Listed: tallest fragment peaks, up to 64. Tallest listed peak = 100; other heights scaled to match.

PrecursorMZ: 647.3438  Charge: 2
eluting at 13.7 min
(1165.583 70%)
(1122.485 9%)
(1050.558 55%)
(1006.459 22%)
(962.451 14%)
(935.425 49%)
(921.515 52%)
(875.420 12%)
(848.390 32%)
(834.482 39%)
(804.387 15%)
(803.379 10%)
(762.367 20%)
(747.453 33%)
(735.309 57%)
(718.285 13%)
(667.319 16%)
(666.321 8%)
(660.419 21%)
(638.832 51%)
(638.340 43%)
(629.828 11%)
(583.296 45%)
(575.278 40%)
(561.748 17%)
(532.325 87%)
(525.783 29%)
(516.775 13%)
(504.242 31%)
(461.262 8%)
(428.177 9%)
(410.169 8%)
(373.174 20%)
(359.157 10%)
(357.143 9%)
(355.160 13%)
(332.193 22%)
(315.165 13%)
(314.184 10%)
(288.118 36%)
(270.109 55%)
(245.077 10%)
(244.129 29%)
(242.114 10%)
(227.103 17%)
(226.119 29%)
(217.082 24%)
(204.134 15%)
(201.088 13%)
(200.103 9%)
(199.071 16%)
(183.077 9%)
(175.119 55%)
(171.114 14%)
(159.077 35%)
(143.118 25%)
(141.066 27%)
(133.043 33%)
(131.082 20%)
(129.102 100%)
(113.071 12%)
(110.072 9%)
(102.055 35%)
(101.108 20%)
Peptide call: KDESSSKPLFR 99%
Elemental formula: C56H92N16O19
Theoretical neutral mass: 1292.6725 Da
Error: +0.4 ppm
Share of listed intensity explained: 49%
Bonds covered: 8 of 10
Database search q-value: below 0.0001
From protein: Cell shape determination protein CcmA (MXAN_7475, Q1CVJ5)
Residues: 8-18
Taxon: Myxococcus xanthus
Measured neutral mass: 1292.673 Da
Peaks accounted for: {"a1": 101.108, "imm(E)": 102.055, "y1": 175.119, "int. ES-18": 199.071, "int. ES": 217.082, "b2-18": 226.119, "b2-17": 227.103, "b2": 244.129, "int. DE": 245.077, "b3-18": 355.160, "b3": 373.174, "y8^2+": 461.262, "y9-18^2+": 516.775, "y9^2+": 525.783, "y4": 532.325, "y10^2+": 583.296, "parent-18^2+": 638.340, "parent-17^2+": 638.832, "y5": 660.419, "y6": 747.453, "b7": 762.367, "y7": 834.482, "y8": 921.515, "y9": 1050.558, "y10": 1165.583}
Looks chimeric with: ASEASLC(+57.02)AGDQGK [z=2] - b2 159.077, y2 204.134, b3 288.118, y3 332.193, b4 359.157, y5 504.242, y6 575.278, y7 735.309, y8 848.390, y9 935.425, y10 1006.459

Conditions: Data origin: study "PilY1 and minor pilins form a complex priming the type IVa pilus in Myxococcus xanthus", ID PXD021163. Taxonomy: Myxococcus xanthus DK 1622. Sample conditions: strain: DK1622 derivative. For digestion, trypsin was used. Instrument: Q Exactive.